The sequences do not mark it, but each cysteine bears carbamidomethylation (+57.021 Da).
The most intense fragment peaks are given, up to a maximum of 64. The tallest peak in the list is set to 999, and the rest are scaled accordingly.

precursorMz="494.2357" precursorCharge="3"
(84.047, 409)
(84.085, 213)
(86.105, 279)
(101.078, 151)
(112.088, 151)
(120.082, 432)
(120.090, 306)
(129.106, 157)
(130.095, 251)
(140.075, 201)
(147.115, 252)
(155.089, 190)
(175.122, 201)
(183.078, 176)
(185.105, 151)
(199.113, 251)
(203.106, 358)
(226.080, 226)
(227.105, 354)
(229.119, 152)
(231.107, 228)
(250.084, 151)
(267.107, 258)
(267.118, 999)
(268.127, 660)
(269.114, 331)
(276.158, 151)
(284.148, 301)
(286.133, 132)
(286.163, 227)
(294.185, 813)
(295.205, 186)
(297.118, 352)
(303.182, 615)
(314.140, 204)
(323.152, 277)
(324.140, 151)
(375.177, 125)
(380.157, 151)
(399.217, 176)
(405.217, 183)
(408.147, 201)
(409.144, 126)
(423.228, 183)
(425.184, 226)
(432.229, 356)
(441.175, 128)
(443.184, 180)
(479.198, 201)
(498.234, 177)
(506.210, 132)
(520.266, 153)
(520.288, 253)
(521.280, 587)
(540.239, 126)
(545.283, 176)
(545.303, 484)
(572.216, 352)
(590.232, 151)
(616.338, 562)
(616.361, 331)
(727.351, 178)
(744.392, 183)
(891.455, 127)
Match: EANQM[+15.9949]FQALEQR [firm]
Mods: oxidation on M5
Elemental formula: C61H97N19O22S
Intensity explained: 25%
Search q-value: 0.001
Taxon: Helicobacter pylori
Residues whose order the peaks leave open: E1-Q4, L9-E10
Peak labels: 303.182 (y2); 616.338 (y5); 545.303 (y4); 120.082 (imm(F)); 297.118 (b3-H2O); 572.216 (b5-H2O); 425.184 (b4-H2O); 175.122 (y1); 744.392 (y6); 443.184 (b4); 183.078 (b2-H2O); 112.088 (imm(R-NH3)); 590.232 (b5); 891.455 (y7)

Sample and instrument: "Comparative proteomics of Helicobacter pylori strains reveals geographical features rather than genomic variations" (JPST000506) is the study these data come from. Experimental condition: organism: Helicobacter pylori. Digestion was done with trypsin.